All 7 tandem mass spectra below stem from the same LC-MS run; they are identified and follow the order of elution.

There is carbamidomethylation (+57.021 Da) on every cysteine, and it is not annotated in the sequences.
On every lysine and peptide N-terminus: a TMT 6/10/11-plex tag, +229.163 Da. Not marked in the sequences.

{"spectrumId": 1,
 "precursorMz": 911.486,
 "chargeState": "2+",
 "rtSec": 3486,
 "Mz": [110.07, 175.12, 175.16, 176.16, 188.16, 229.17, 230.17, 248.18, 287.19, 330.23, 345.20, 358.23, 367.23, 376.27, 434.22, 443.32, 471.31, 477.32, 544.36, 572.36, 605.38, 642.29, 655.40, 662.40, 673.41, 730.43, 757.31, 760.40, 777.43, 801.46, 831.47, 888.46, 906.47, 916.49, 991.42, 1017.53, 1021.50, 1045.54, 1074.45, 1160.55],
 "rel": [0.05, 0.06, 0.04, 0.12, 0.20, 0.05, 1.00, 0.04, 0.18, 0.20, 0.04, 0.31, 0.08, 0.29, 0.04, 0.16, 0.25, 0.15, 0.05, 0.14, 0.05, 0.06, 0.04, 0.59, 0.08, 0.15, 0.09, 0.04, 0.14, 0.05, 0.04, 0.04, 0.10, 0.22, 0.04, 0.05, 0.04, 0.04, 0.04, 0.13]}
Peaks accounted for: y1 +K = 376.27, y2 +T = 477.32, y3 +Q = 605.38, y4 +G = 662.40, y5 +N[+0.9840] = 777.43, y6 +E = 906.47, y7 +D = 1021.50, b1 +G = 287.19, b2 +A = 358.23, b3 +L = 471.31, b4 +T = 572.36, b5 +T = 673.41, b6 +Q = 801.46, b7 +D = 916.49, b8 +E = 1045.54, b9 +N[+0.9840] = 1160.55, y5-NH3 = 760.40, y6-H2O = 888.46, b5-H2O = 655.40, a2 = 330.23, a3 = 443.32, a4 = 544.36, a8 = 1017.53, cleaved tag = 230.17
Top hit: GALTTQDEN[+0.9840]GQTK
Estimated confidence: 0.99
Matched intensity: 79%
Bonds covered: 12 of 12

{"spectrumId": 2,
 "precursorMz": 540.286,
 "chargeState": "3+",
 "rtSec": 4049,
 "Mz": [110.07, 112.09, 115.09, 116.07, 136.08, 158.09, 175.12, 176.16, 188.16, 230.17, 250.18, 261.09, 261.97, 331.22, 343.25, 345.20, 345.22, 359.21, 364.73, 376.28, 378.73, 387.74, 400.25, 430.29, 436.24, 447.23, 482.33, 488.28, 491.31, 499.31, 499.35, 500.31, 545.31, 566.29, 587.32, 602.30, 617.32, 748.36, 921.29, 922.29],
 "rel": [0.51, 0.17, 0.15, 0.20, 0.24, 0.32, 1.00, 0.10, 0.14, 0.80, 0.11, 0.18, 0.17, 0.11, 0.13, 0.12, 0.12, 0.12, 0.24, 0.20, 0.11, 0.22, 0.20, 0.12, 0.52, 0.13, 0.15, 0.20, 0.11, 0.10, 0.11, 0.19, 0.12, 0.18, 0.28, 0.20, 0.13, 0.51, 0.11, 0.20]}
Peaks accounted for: y1 +R = 175.12, y4 +LAE = 488.28, y5 +E = 617.32, y6 +M = 748.36, b1 +L = 343.25, b2 +R = 499.35, b2 2+ = 250.18, b4 2+ +QE = 378.73, b5 2+ +N[+0.9840] = 436.24, b7 2+ +ME = 566.29, y1-NH3 = 158.09, R-NH3 immonium = 112.09, cleaved tag = 230.17
Top hit: LRQEN[+0.9840]MELAER
Estimated confidence: 0.99
Matched intensity: 47%
Bonds covered: 7 of 10

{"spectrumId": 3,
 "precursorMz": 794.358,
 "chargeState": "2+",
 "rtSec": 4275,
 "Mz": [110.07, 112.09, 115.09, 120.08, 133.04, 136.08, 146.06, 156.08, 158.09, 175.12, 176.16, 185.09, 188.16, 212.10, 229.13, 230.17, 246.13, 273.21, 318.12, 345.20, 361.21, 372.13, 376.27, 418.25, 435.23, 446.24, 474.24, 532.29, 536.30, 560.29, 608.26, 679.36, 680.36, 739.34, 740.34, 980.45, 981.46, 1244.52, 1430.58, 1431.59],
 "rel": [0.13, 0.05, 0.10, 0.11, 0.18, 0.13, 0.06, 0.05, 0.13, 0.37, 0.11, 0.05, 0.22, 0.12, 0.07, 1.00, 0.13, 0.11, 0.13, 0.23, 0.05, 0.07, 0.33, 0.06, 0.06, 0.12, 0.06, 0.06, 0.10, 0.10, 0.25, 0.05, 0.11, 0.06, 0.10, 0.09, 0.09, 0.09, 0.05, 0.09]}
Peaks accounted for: y1 +R = 175.12, y4 +CIC = 608.26, b1 +D = 345.20, b2 +T = 446.24, b3 +N = 560.29, b7 = 980.45, y1-NH3 = 158.09, y2-NH3 = 318.12, a2 = 418.25, a3 = 532.29, R-NH3 immonium = 112.09, F immonium = 120.08, C(cam) immonium = 133.04, cleaved tag = 230.17, b7 13C = 981.46
Top hit: DTNFGTN[+0.9840]CICR
Estimated confidence: 0.95
Matched intensity: 54%
Bonds covered: 5 of 10

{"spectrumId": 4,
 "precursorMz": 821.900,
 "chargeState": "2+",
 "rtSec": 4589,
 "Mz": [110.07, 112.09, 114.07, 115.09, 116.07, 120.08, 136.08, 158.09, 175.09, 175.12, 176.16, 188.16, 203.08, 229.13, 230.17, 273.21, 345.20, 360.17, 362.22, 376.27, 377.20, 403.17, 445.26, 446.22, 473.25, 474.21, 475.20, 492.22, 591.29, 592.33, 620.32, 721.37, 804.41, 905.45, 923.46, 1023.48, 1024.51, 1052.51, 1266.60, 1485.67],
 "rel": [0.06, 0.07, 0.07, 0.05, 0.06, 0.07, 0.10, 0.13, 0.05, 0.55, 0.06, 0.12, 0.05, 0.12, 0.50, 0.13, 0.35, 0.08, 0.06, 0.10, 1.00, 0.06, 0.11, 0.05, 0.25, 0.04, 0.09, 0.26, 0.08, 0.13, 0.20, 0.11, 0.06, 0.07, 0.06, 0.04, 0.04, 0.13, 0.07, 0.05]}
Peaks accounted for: y1 +R = 175.12, y3 +MA = 377.20, y4 +N[+0.9840] = 492.22, y5 +V = 591.29, y9 = 1023.48, b1 +D = 345.20, b2 +Q = 473.25, b3 +F = 620.32, b4 +T = 721.37, b6 +TT = 923.46, b7 +E = 1052.51, b9 +VN[+0.9840] = 1266.60, y1-NH3 = 158.09, y2-NH3 = 229.13, y3-NH3 = 360.17, y4-H2O = 474.21, y4-NH3 = 475.20, b5-H2O = 804.41, b6-H2O = 905.45, a2 = 445.26, a3 = 592.33, a7 = 1024.51, MA-CO internal = 175.09, MA internal = 203.08, R-NH3 immonium = 112.09, F immonium = 120.08, cleaved tag = 230.17
Top hit: DQFTTTEVN[+0.9840]MAR
Estimated confidence: 0.99
Matched intensity: 83%
Bonds covered: 9 of 11

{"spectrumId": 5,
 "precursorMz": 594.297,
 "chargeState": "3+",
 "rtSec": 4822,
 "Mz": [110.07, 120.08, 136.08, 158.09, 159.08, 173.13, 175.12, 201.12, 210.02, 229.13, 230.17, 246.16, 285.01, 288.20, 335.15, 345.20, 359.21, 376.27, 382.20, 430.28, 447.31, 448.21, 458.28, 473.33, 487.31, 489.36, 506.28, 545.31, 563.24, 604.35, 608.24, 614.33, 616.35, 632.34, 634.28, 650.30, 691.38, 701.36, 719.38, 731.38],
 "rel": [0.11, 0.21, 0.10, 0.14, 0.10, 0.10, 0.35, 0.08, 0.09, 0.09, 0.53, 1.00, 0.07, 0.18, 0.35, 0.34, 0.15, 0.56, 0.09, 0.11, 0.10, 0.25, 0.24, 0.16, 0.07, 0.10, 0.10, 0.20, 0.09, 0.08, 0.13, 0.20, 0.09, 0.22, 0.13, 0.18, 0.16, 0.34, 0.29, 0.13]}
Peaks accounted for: y1 +R = 175.12, y2 +A = 246.16, y4 +SN[+0.9840] = 448.21, y5 +D = 563.24, y6 +A = 634.28, b1 +D = 345.20, b2 +I = 458.28, b3 +S = 545.31, b4 +S = 632.34, b5 +S = 719.38, y1-NH3 = 158.09, y2-NH3 = 229.13, b4-H2O = 614.33, b5-H2O = 701.36, a2 = 430.28, a4 = 604.35, a5 = 691.38, IS-CO internal = 173.13, IS internal = 201.12, cleaved tag = 230.17
Top hit: DISSSLN[+0.9840]SLADSN[+0.9840]AR
Estimated confidence: 0.90
Matched intensity: 62%
Bonds covered: 10 of 14

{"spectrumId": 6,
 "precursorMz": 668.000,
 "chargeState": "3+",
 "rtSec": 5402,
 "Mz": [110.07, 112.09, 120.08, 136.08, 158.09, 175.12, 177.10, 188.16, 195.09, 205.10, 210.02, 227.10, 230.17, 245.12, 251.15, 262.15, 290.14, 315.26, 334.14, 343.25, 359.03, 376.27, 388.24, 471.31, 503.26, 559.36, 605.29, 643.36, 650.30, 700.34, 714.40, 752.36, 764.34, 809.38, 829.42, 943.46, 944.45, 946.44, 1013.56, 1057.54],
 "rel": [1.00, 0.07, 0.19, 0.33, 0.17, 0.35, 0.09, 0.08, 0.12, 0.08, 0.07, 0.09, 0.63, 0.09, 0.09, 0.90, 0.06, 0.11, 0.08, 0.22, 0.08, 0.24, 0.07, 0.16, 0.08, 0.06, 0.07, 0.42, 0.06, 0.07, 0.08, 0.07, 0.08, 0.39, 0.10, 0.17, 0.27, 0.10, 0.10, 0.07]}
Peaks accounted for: y1 +R = 175.12, y2 +S = 262.15, y5 +EVD = 605.29, y6 +F = 752.36, y7 +G = 809.38, y8 +H = 946.44, b1 +L = 343.25, b2 +Q = 471.31, b4 +GD = 643.36, b5 +A = 714.40, b6 +N[+0.9840] = 829.42, b7 +N = 943.46, y1-NH3 = 158.09, y2-NH3 = 245.12, a1 = 315.26, GF-CO internal = 177.10, HG internal = 195.09, GF internal = 205.10, LH internal = 251.15, GFE internal = 334.14, H immonium = 110.07, R-NH3 immonium = 112.09, F immonium = 120.08, cleaved tag = 230.17
Top hit: LQGDAN[+0.9840]NLHGFEVDSR
Estimated confidence: 0.90
Could also be: LQGDANN[+0.9840]LHGFEVDSR, 0.10
Localization is not certain.
Matched intensity: 76%
Bonds covered: 12 of 15

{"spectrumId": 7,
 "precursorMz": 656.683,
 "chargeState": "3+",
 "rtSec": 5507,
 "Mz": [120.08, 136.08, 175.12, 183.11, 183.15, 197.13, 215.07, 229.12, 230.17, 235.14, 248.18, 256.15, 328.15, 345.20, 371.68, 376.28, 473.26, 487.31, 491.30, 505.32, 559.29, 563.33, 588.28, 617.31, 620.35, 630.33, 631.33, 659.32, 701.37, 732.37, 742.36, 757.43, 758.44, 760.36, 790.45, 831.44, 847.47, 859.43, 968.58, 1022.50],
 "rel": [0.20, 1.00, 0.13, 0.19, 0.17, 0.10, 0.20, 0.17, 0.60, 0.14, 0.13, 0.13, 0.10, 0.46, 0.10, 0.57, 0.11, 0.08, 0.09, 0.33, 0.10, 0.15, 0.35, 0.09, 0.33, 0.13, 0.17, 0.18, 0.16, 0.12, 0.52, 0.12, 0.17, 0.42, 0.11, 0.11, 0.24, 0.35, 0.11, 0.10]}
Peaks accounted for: y1 +K = 376.28, y2 +E = 505.32, y3 +D = 620.35, y5 +GL = 790.45, y6 +G = 847.47, b1 +N[+0.9840] = 345.20, b2 +Q = 473.26, b3 +D = 588.28, b4 +A = 659.32, b5 +T = 760.36, b6 +V = 859.43, b7 +Y = 1022.50, y2-H2O = 487.31, b5-H2O = 742.36, a4 = 631.33, a5 = 732.37, a6 = 831.44, LD internal = 229.12, Y immonium = 136.08, cleaved tag = 230.17
Top hit: N[+0.9840]QDATVYVGGLDEK
Estimated confidence: 0.99
Matched intensity: 70%
Bonds covered: 12 of 13

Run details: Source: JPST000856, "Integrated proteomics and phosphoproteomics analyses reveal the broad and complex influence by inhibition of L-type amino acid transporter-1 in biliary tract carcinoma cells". The biological material was derived from Homo sapiens. Recorded for this sample: strain: KKU-213; material: biliary tract cancer cells; extract: whole proteome. The protein sample was treated with trypsin for digestion. Instrument used: Q Exactive.